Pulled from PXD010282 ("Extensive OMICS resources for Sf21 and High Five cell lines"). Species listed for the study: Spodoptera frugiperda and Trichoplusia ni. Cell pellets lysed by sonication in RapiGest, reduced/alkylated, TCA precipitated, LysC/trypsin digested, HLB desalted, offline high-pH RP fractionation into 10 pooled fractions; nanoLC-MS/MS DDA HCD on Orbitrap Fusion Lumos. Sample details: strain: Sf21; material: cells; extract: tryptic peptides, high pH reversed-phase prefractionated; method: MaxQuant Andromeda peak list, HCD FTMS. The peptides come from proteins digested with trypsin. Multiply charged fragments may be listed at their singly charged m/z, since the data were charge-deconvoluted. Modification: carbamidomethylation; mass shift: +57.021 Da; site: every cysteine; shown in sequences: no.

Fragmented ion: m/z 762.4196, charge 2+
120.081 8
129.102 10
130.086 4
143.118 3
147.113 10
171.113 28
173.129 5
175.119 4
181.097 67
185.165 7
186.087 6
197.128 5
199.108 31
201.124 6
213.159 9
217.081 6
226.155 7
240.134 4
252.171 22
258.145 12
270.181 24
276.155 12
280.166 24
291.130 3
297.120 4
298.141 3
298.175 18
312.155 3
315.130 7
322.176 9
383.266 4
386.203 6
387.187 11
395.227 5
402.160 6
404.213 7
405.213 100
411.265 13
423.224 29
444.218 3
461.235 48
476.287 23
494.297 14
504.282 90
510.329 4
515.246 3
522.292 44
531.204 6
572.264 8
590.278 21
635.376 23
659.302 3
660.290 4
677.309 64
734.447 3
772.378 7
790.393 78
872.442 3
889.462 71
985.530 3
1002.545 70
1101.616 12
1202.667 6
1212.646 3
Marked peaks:
- 129.102: y1-H2O
- 130.086: y1-NH3
- 147.113: y1
- 171.113: int. PT-CO
- 173.129: int. TV-CO
- 181.097: int. PT-H2O
- 185.165: int. VL-CO
- 186.087: int. GQ
- 197.128: a2
- 199.108: int. PT
- 201.124: int. TV
- 213.159: int. VL
- 217.081: int. SE
- 258.145: y2-H2O
- 276.155: y2
- 280.166: int. PTV-H2O
- 297.120: int. EGQ-H2O
- 298.175: int. PTV
- 315.130: int. EGQ
- 322.176: b3
- 386.203: y3-H2O
- 387.187: y3-NH3
- 395.227: a4
- 402.160: int. SEGQ
- 404.213: y3
- 405.213: b4-H2O
- 423.224: b4
- 461.235: y4
- 494.297: a5
- 504.282: b5-H2O
- 510.329: int. PTVLV
- 522.292: b5
- 572.264: y5-H2O
- 590.278: y5
- 635.376: b6
- 659.302: y6-H2O
- 660.290: y6-NH3
- 677.309: y6
- 734.447: b7
- 772.378: y7-H2O
- 790.393: y7
- 872.442: y8-NH3
- 889.462: y8
- 1002.545: y9
- 1101.616: y10
- 1202.667: y11
Top candidate: (pyro)-QLPTVLVLSEGQEK
Estimated confidence: very strong
Molecular formula: C68H114N16O23 | Calculated mass: 1522.8243 Da | Precursor mass error: +0.2 ppm | Cleavages seen: 11 of 13 | Neutral mass: 1522.825 Da | Order not fixed by the main ion series: Q1-P3